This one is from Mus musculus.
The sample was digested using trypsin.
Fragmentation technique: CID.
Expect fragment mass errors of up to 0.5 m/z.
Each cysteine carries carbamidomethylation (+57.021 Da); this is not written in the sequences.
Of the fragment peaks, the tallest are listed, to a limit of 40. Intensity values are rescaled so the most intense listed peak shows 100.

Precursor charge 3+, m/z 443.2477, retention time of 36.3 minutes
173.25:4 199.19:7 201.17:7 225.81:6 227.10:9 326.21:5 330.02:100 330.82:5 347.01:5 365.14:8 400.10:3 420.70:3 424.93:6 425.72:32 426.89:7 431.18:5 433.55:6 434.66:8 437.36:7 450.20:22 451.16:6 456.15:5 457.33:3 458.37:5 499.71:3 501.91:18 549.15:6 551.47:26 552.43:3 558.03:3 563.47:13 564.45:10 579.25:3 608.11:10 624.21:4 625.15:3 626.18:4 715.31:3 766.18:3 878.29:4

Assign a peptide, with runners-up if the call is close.
#1 AEDK[Label:13C(6)]EWIPVTK[Label:13C(6)] [98%]

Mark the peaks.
{"173.25": "a2", "201.17": "b2", "450.20": "b4 or y4", "563.47": "y5", "579.25": "b5"}

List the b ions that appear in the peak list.
b2 and b5.

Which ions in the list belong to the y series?
y5.